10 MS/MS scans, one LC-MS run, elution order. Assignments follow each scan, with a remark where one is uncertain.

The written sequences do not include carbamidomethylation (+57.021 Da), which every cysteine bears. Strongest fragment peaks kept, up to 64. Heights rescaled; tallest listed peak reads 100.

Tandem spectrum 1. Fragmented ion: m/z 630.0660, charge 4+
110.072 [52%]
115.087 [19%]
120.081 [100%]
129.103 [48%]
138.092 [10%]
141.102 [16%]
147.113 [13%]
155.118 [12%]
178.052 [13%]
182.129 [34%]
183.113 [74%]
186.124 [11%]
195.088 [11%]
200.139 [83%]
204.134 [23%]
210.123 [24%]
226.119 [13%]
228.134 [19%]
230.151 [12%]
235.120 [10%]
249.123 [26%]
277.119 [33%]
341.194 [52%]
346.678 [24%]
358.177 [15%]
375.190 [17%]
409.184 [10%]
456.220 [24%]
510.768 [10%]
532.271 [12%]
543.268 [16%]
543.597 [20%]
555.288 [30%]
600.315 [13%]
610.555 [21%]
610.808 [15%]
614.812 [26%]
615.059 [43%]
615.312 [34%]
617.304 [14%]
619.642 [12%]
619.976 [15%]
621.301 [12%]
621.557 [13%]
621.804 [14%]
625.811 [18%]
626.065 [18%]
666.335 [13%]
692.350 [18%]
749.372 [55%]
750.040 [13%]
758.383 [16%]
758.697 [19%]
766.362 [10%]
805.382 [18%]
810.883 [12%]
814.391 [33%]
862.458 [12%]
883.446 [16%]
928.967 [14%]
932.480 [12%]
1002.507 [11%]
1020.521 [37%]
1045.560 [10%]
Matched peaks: y1 at 147.113; y2 at 204.134; y3 at 341.194; y4 at 456.220; y5 at 555.288; y6 at 692.350; y6^2 at 346.678; y7 at 749.372; y7^2 at 375.190; y8 at 862.458; y10 at 1020.521; y10^2 at 510.768; y14^2 at 766.362; y15^3 at 543.597; y17^3 at 619.976; b2 at 228.134; y1-18 at 129.103; y2-18 at 186.124; y10-18 at 1002.507; b2-18 at 210.123; b3-17 at 358.177; a2 at 200.139; parent-17^4 at 625.811; int. GH at 195.088; int. TK at 230.151; int. PH at 235.120; int. FE-28 at 249.123; int. FE at 277.119; int. GHVD at 409.184; immonium H at 110.072; immonium F at 120.081; parent-17^4 13C at 626.065
Candidates:
* QVFERTKPHCN[Deamidated]VGTIGHVDHGK - more likely than not, 70%
* QVFERTKPHCNVGTIGHVDHGK picked at isotope +1 - less likely, 15%
Either deamidation, or the instrument picked a heavier isotope.

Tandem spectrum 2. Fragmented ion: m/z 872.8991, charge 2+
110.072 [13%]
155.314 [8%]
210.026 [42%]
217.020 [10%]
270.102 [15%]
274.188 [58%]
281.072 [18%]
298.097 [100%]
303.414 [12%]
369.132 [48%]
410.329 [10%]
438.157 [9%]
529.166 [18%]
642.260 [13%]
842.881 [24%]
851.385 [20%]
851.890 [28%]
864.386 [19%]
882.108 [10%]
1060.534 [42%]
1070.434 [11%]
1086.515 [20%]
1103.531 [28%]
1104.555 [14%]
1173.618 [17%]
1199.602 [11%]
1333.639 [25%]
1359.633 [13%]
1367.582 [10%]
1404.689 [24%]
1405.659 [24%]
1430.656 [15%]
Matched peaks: y2 at 274.188; y10 at 1103.531; b2 at 298.097; b3 at 369.132; b4 at 529.166; b5 at 642.260; y10-17 at 1086.515; y11-17 at 1199.602; y12-17 at 1359.633; y13-17 at 1430.656; a2 at 270.102; parent-17^2 at 864.386; immonium H at 110.072
Candidates:
* CHACIGGTN[Deamidated]VREDVR - more likely than not, 70%

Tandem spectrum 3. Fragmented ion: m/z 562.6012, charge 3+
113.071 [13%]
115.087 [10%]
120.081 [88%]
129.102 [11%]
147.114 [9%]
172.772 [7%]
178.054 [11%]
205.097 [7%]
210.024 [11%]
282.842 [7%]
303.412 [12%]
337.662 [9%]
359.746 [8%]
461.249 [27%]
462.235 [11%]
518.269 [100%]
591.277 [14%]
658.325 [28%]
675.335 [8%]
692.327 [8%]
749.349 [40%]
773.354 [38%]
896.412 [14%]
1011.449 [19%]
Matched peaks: b4 at 462.235; b5 at 591.277; b6 at 692.327; b7 at 749.349; b8 at 896.412; b9 at 1011.449; y6-17 at 658.325; y7-17 at 773.354; b6-18^2 at 337.662; int. GF at 205.097; immonium F at 120.081
Candidates:
* KGEFETGFDRGGQ[Deamidated]TR - more likely than not, 75%
* KGEFETGFDRGGQTR picked at isotope +1 - less likely, 15%
Either deamidation, or the instrument picked a heavier isotope.

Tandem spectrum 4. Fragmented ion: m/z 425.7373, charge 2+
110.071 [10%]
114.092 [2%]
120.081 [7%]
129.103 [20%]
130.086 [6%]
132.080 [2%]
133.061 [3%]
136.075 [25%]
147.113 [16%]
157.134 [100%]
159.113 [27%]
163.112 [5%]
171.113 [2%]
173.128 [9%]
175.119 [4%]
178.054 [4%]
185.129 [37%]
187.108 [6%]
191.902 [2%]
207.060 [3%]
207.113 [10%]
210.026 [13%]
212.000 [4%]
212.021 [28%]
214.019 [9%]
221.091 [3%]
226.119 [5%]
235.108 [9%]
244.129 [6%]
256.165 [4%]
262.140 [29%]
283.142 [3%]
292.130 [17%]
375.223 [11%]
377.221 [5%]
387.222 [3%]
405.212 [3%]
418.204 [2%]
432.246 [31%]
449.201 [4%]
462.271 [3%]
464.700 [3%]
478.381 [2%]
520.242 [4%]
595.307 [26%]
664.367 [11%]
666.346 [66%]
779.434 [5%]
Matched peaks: y1 at 147.113; y2 at 262.140; y3 at 375.223; y4 at 432.246; y5 at 595.307; y6 at 666.346; y7 at 779.434; b2 at 185.129; b3 at 256.165; y1-18 at 129.103; y1-17 at 130.086; y2-18 at 244.129; a2 at 157.134; int. GL at 171.113; int. AY-28 at 207.113; int. YG at 221.091; int. AY at 235.108; int. AYG at 292.130; int. LAYG at 405.212; int. YGLD at 449.201; immonium Y at 136.075
Candidates:
* ALAYGLDK - about even, 50%
* AIAYGLDK - about even, 50%
The sequence fits with Ile and with Leu.

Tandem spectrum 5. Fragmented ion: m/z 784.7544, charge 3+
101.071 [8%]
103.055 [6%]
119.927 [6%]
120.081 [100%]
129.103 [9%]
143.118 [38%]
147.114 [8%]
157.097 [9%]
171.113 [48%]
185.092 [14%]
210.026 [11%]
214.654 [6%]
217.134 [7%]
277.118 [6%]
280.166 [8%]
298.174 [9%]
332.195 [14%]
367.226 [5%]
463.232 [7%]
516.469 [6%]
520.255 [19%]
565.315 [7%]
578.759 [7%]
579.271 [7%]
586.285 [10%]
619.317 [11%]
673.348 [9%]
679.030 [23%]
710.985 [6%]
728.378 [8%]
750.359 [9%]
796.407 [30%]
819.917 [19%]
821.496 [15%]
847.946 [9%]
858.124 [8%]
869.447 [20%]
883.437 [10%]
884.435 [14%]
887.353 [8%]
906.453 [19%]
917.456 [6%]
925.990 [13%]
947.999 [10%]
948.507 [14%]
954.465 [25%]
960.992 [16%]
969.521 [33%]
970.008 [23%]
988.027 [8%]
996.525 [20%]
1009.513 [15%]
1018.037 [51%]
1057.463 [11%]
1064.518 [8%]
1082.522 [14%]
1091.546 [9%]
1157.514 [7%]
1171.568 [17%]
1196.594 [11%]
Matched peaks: y1 at 147.114; y3 at 332.195; y4 at 463.232; y5 at 520.255; y6 at 619.317; y7 at 750.359; y9 at 906.453; y11 at 1171.568; y11^2 at 586.285; y15^2 at 819.917; y16^2 at 869.447; y17^2 at 925.990; y18^2 at 969.521; y19^2 at 1018.037; y19^3 at 679.030; b2 at 171.113; y1-18 at 129.103; y18-17^2 at 960.992; y19-17^2 at 1009.513; a2 at 143.118; int. VG at 157.097; int. PS at 185.092; int. PSI-18 at 280.166; int. PSI at 298.174; immonium Q at 101.071; immonium F at 120.081
Candidates:
* AVFPSIVGRPR[Deamidated]HQGVMVGMGQK - about even, 60%
* AVFPSIVGR[Deamidated]PRHQGVMVGMGQK - less likely, 30%
Positional isomers that this scan does not fully resolve.

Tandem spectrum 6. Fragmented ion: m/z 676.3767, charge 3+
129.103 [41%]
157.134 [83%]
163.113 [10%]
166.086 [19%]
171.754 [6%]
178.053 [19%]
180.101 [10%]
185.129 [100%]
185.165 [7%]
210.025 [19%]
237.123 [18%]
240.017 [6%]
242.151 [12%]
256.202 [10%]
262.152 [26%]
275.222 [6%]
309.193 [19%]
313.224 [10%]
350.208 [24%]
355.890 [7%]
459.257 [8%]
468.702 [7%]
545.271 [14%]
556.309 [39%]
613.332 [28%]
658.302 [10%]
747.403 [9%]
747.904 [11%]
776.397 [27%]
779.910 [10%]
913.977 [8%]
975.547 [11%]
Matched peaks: y5 at 459.257; y6 at 556.309; y7 at 613.332; y8 at 776.397; b2 at 185.129; b3 at 242.151; y1-18 at 129.103; a2 at 157.134
Candidates:
* AIGVKPPRGILM[Oxidation]YGPPGTGK picked at isotope +2 - highly likely, 90%
Modified residues: oxidation on M12

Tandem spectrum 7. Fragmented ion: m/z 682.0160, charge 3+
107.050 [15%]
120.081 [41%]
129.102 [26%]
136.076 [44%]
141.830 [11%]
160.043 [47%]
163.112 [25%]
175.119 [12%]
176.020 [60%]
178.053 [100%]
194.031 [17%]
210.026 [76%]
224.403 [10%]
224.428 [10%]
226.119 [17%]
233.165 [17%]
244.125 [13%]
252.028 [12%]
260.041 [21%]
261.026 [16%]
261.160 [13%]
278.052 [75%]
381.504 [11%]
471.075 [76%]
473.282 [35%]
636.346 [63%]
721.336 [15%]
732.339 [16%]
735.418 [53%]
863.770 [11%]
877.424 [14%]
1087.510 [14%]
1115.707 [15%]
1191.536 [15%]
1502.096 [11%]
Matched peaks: y1 at 175.119; y4 at 473.282; y5 at 636.346; y6 at 735.418; b2 at 244.125; b6 at 721.336; b8 at 877.424; b2-18 at 226.119; b12-18 at 1191.536; immonium F at 120.081; immonium Y at 136.076
Candidates:
* KDCIFGVGSGSTVVYAVQR picked at isotope +1 - highly likely, 90%
Modified residues: only the fixed ones

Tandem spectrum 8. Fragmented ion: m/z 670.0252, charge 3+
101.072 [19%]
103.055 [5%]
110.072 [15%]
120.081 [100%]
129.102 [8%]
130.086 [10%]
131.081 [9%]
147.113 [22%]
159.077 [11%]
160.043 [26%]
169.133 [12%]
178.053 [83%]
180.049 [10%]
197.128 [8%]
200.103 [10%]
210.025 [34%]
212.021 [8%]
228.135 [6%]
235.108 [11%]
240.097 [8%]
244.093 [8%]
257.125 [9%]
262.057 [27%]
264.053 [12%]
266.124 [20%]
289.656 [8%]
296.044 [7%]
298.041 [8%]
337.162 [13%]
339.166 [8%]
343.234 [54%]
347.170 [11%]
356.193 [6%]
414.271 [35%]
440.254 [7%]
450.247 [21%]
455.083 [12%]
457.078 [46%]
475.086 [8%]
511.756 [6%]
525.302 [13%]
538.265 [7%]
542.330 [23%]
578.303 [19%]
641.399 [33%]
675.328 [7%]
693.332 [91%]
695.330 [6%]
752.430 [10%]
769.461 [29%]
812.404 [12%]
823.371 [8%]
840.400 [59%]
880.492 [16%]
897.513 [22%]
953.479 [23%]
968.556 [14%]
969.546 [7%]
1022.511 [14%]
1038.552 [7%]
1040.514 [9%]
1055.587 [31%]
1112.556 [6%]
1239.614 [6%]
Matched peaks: y1 at 147.113; y3 at 343.234; y4 at 414.271; y5 at 542.330; y6 at 641.399; y7 at 769.461; y8 at 897.513; y9 at 968.556; y10 at 1055.587; b2 at 266.124; b3 at 337.162; b4 at 450.247; b5 at 578.303; b5^2 at 289.656; b6 at 693.332; b6^2 at 347.170; b7 at 840.400; b8 at 953.479; b9 at 1040.514; b11 at 1239.614; y1-18 at 129.102; y1-17 at 130.086; y5-17 at 525.302; y7-17 at 752.430; y8-17 at 880.492; y10-17 at 1038.552; b7-17 at 823.371; b9-18 at 1022.511; b9-18^2 at 511.756; a7 at 812.404; int. SA-28 at 131.081; int. SA at 159.077; int. PV-28 at 169.133; int. PV at 197.128; int. QA at 200.103; int. QV at 228.135; int. QD at 244.093; int. QQ at 257.125; int. QQV at 356.193; immonium Q at 101.072; immonium H at 110.072; immonium F at 120.081
Candidates:
* HQALQDFLSAQQVQAPVK - almost certain, 99%
Modified residues: none
Cleavage: one end was not made by the enzyme

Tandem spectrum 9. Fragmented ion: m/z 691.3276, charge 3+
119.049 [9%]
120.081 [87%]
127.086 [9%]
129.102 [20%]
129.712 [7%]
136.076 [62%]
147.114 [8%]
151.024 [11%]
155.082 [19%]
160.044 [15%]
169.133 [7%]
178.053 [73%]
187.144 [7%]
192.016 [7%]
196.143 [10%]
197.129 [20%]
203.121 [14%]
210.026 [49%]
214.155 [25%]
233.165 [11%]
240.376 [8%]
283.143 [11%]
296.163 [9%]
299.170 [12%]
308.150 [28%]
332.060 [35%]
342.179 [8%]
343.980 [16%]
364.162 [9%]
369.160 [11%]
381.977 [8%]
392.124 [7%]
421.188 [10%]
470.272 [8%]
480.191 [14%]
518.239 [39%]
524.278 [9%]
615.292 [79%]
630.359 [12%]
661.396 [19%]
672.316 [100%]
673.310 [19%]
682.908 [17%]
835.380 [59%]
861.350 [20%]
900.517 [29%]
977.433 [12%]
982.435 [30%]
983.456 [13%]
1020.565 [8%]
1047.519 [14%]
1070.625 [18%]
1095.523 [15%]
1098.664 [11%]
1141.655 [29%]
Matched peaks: y1 at 147.114; y3 at 364.162; y4 at 421.188; y5 at 518.239; y6 at 615.292; y6^2 at 308.150; y7 at 672.316; y8 at 835.380; y9 at 982.435; y10 at 1095.523; b9 at 977.433; y1-18 at 129.102; b8-17 at 861.350; int. GP-28 at 127.086; int. GP at 155.082; immonium F at 120.081; immonium Y at 136.076
Candidates:
* FGM[Oxidation]Q[Deamidated]PSRGVLFYGPPGCGK - about even, 60%
* FGM[Oxidation]QPSRGVLFYGPPGCGK picked at isotope +1 - less likely, 30%
Either deamidation, or the instrument picked a heavier isotope.

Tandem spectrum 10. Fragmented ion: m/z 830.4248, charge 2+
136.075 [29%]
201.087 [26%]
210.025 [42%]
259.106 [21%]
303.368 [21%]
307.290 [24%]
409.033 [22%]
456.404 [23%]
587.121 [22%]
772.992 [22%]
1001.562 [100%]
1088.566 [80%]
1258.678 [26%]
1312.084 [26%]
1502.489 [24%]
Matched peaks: y9 at 1001.562; y10 at 1088.566; y12 at 1258.678; b2 at 201.087; int. NSG at 259.106
Candidates:
* AENSGLSPIDTLSEVK - highly likely, 90%
Modified residues: none
Cleavage: one end was not made by the enzyme

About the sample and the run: The digest was prepared with trypsin. Instrument: Q Exactive, HCD.